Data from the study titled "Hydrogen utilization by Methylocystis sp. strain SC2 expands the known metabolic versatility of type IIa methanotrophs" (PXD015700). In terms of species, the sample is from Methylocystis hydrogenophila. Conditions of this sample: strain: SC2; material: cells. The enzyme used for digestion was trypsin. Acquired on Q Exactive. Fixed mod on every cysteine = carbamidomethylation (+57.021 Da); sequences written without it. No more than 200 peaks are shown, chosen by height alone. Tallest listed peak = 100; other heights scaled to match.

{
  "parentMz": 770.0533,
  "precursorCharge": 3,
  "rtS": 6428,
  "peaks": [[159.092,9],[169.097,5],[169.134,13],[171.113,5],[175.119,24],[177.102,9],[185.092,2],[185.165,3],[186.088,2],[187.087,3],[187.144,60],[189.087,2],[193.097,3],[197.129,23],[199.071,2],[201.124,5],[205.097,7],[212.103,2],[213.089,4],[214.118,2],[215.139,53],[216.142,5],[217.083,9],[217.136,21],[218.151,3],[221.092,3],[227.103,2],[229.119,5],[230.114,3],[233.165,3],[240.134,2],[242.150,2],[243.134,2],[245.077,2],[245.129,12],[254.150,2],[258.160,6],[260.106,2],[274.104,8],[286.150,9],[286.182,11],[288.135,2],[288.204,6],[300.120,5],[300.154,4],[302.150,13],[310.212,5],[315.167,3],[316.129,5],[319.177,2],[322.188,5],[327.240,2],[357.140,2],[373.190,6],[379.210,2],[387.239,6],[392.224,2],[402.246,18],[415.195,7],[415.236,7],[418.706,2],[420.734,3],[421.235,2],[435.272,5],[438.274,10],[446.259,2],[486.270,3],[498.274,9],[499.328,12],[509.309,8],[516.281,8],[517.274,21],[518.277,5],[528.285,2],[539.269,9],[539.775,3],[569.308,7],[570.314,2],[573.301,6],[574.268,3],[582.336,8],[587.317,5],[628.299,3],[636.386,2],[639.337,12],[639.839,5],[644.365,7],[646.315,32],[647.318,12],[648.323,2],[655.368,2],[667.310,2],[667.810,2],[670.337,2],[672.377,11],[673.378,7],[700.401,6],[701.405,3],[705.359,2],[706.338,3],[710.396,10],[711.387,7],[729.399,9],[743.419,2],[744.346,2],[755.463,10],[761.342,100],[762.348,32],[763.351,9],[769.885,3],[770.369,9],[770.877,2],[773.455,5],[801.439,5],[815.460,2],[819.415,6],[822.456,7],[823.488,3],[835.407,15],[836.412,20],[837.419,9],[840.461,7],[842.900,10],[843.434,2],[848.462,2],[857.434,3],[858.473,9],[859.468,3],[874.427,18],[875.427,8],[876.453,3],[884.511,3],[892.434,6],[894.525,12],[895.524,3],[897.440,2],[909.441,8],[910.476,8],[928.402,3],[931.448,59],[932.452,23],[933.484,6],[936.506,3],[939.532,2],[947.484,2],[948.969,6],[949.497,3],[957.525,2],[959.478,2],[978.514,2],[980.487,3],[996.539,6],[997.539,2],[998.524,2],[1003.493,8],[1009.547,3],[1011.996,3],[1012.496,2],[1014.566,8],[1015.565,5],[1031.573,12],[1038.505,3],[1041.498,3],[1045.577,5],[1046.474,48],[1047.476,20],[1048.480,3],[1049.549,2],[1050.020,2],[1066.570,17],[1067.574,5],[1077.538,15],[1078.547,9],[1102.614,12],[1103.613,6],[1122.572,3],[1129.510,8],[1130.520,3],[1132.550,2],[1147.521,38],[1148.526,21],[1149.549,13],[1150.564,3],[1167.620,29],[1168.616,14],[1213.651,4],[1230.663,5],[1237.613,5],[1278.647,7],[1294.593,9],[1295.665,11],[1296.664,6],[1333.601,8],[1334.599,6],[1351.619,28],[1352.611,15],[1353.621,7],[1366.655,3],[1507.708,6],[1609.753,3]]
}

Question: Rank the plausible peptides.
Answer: TLAPFGLTGVGFTN(deam)GLDEDNIR, secure

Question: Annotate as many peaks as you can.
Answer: y1 at 175.119 | y2 at 288.204 | y3 at 402.246 | y4 at 517.274 | y5 at 646.315 | y6 at 761.342 | y7 at 874.427 | y8 at 931.448 | y9 at 1046.474 | y10 at 1147.521 | y10²⁺ at 574.268 | y11 at 1294.593 | y12 at 1351.619 | y14 at 1507.708 | y19²⁺ at 1011.996 | b2 at 215.139 | b6 at 587.317 | b7 at 700.401 | b9 at 858.473 | b11 at 1014.566 | y5-H2O at 628.299 | y10-H2O at 1129.510 | y12-H2O at 1333.601 | y12-H2O²⁺ at 667.310 | y20-H2O²⁺ at 1038.505 | b2-H2O at 197.129 | b6-H2O at 569.308 | b9-H2O at 840.461 | b10-H2O at 939.532 | a2 at 187.144 | internal AP at 169.097 | internal GL at 171.113 | internal FG-CO at 177.102 | internal TN(deam)-CO at 189.087 | internal TN(deam)-H2O at 199.071 | internal LD-CO at 201.124 | internal FG at 205.097 | internal GVG at 214.118 | internal TN(deam) at 217.083 | internal PF-CO at 217.136 | internal LD at 229.119 | internal DE at 245.077 | internal PF at 245.129 | internal TN(deam)G at 274.104 | internal PFG at 302.150 | internal TGVG at 315.167 | internal APFG at 373.190 | internal PFGL at 415.236 | internal PFGLT at 516.281 | internal PFGLTG at 573.301 | b2 iso1 at 216.142 | y4 iso1 at 518.277 | b6-H2O iso1 at 570.314 | y5 iso1 at 647.318 | y5 iso2 at 648.323 | y12-H2O²⁺ iso1 at 667.810 | b7 iso1 at 701.405 | y6 iso1 at 762.348 | y6 iso2 at 763.351 | b9 iso1 at 859.468 | y7 iso1 at 875.427 | y8 iso1 at 932.452 | y19²⁺ iso1 at 1012.496 | b11 iso1 at 1015.565 | y9 iso1 at 1047.476 | y9 iso2 at 1048.480 | y10-H2O iso1 at 1130.520 | y10 iso1 at 1148.526 | y12-H2O iso1 at 1334.599 | y12 iso1 at 1352.611 | y12 iso2 at 1353.621

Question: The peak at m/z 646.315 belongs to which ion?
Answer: m/z 646.315 is assigned as y5, that is, the last 5 residues (EDNIR), charge 1+.

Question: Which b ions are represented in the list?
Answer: b2, b6, b7, b9 and b11.